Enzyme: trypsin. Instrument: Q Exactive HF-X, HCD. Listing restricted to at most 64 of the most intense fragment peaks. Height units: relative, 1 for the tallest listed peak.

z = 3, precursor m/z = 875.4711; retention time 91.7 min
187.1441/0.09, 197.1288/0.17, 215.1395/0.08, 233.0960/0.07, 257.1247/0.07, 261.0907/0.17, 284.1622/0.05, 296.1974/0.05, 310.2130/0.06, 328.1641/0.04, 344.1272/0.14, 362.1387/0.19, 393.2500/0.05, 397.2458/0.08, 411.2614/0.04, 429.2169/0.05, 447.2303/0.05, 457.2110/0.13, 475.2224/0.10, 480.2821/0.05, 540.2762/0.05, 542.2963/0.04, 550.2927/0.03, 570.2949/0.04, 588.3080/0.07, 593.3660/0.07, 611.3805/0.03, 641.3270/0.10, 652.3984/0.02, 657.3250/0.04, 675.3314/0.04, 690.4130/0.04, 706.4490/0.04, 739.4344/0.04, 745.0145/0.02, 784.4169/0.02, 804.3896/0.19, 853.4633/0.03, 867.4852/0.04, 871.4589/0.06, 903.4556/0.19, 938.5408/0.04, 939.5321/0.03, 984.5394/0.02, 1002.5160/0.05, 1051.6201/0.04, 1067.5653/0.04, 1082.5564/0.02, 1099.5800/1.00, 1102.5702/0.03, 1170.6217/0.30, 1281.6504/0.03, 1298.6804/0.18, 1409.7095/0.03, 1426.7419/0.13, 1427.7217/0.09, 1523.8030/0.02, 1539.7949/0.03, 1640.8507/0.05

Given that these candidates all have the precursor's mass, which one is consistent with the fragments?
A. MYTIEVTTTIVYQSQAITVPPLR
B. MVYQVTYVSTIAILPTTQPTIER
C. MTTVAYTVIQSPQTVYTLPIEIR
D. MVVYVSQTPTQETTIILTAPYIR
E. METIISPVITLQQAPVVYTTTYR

E fits best. The b and y ions that match come to 0 for A, 0 for B, 1 for C, 0 for D and 19 for E.

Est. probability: 99%
Annotated peaks: int TI-CO at 187.1441, int PV at 197.1288, int TI at 215.1395, a2 at 233.0960, int QQ at 257.1247, b2 at 261.0907, int SPV at 284.1622, int PVV at 296.1974, int PVI at 310.2130, int QQA at 328.1641, b3-H2O at 344.1272, b3 at 362.1387, int ISPV at 397.2458, int IISP at 411.2614, a4 at 447.2303, b4-H2O at 457.2110, b4 at 475.2224, y4 at 540.2762, y9 2+ at 550.2927, b5-H2O at 570.2949, b5 at 588.3080, y5 at 641.3270, int PVITLQ at 652.3984, b6-H2O at 657.3250, b6 at 675.3314, y6 at 804.3896, b8-H2O at 853.4633, b8 at 871.4589, y7 at 903.4556, b9 at 984.5394, y8 at 1002.5160, b10-H2O at 1067.5653, y9-NH3 at 1082.5564, y9 at 1099.5800, y10 at 1170.6217, y11-NH3 at 1281.6504, y11 at 1298.6804, y12-NH3 at 1409.7095, y12 at 1426.7419, y13 at 1539.7949, y14 at 1640.8507